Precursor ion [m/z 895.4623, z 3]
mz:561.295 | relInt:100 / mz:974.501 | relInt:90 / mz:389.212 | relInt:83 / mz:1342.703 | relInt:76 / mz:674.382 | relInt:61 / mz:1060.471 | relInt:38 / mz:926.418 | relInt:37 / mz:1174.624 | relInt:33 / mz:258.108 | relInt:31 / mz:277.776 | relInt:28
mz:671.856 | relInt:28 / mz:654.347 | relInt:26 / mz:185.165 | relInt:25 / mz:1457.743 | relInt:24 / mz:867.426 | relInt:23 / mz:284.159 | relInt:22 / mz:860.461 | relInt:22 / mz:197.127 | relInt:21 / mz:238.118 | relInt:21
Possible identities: {"STSISPVILDDVDPASINWITANQK": 0.90}
PTMs: none
Calculated mass: 2683.3705 Da
Precursor mass error: -2.0 ppm
Backbone bonds with an ion: 8 of 24
Protein: mRNA-binding protein PUF2 (PUF2, Q12221)
Species: Saccharomyces cerevisiae
Neutral mass: 2683.365 Da
Fragment matches:
mz:561.295 | relInt:100 | id:y5+ / mz:974.501 | relInt:90 | id:y8+ / mz:389.212 | relInt:83 | id:y3+ / mz:1342.703 | relInt:76 | id:y12+ / mz:674.382 | relInt:61 | id:y6+ / mz:1060.471 | relInt:38 | id:? / mz:926.418 | relInt:37 | id:? / mz:1174.624 | relInt:33 | id:y10+ / mz:258.108 | relInt:31 | id:b3-H2O+ / mz:277.776 | relInt:28 | id:?
mz:671.856 | relInt:28 | id:y12++ / mz:654.347 | relInt:26 | id:b7-H2O+ / mz:185.165 | relInt:25 | id:? / mz:1457.743 | relInt:24 | id:y13+ / mz:867.426 | relInt:23 | id:? / mz:284.159 | relInt:22 | id:int(SPV) / mz:860.461 | relInt:22 | id:y7+ / mz:197.127 | relInt:21 | id:int(PV) / mz:238.118 | relInt:21 | id:?

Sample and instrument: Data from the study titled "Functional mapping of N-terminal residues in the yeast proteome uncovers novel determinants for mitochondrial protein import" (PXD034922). Organism of origin: Saccharomyces cerevisiae. Experimental condition: strain: BY4741; material: cells; genotype: NAT3-protein A tagged; treatment: bait Nat3p (NatB); extract: IgG affinity purification of translating ribosomes (sel-TRAP). Digest: trypsin. These are HCD spectra acquired on Q Exactive.